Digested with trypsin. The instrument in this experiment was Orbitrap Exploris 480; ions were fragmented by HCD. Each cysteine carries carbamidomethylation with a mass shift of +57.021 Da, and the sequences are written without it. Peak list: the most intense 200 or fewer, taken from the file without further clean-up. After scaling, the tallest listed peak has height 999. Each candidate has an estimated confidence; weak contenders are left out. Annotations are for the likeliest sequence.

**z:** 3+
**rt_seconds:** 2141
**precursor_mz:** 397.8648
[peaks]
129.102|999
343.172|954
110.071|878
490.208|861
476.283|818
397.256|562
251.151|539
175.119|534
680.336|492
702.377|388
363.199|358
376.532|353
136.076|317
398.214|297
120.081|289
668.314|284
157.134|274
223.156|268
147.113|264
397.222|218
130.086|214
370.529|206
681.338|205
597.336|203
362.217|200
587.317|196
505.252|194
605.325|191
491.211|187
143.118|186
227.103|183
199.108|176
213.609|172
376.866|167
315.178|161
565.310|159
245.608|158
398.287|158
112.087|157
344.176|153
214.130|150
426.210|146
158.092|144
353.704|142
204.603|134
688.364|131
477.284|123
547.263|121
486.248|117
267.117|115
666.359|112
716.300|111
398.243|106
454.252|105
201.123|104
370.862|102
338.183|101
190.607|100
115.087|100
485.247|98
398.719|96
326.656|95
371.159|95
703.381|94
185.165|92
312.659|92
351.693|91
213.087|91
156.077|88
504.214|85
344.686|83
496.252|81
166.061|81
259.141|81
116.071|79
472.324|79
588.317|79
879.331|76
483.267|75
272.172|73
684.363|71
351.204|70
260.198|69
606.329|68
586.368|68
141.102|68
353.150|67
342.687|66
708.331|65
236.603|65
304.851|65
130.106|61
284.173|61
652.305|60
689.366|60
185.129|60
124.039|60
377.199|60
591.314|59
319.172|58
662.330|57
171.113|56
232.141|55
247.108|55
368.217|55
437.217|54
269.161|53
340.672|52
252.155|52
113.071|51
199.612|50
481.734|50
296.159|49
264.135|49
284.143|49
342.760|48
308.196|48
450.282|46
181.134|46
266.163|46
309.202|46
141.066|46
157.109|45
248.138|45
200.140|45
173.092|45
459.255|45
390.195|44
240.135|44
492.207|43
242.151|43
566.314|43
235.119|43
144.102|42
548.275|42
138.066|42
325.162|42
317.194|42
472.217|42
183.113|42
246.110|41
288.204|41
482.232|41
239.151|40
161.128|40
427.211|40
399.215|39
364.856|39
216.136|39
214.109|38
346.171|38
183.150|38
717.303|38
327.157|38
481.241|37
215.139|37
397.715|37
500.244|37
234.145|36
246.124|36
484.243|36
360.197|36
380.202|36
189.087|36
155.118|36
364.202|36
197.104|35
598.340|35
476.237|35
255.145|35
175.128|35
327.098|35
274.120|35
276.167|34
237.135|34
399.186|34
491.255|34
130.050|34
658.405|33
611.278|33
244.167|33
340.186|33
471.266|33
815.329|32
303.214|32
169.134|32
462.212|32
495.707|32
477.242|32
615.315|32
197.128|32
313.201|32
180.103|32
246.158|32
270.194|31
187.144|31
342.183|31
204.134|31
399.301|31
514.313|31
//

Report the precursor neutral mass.
1190.573 Da, which is the difference m/z − 1.00728 multiplied by 3.

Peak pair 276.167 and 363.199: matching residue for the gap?
Observed 87.032, residue mass 87.032, matched to serine (S).

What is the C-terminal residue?
R, that is, arginine.

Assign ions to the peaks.
  112.087 imm(R-NH3)
  157.109 y1-H2O
  158.092 y1-NH3
  175.119 y1
  197.104 b2-NH3
  214.130 b2
  236.603 b4-H2O^2
  245.608 b4^2
  246.110 b4^2 isotope
  259.141 y2-NH3
  276.167 y2
  315.178 a3
  325.162 b3-H2O
  340.186 PEL internal
  342.687 y6-H2O^2
  343.172 b3
  344.176 b3 isotope
  346.171 y3-NH3
  351.693 y6^2
  363.199 y3
  364.202 y3 isotope
  376.532 parent-CH4SO^3
  376.866 parent-CH4SO^3 isotope
  377.199 parent-CH4SO^3 2nd isotope
  426.210 b4-CH4SO
  427.211 b4-CH4SO isotope
  459.255 y4-NH3
  462.212 a4
  476.283 y4
  477.284 y4 isotope
  490.208 b4
  491.211 b4 isotope
  587.317 y5-H2O
  588.317 y5-H2O isotope
  605.325 y5
  606.329 y5 isotope
  652.305 b6-CH4SO
  684.363 y6-H2O
  702.377 y6
  703.381 y6 isotope
  716.300 b6
  717.303 b6 isotope

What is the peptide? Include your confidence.
RGEM(+15.99)PELSTR
Confidence in the match: high, 99%
Further peaks fit a co-eluting peptide: VLQYPHHAAR, 3+, precursor 397.88. Ions: y2 246.158, y3 317.194, y4 454.252, y5 591.314, y6 688.364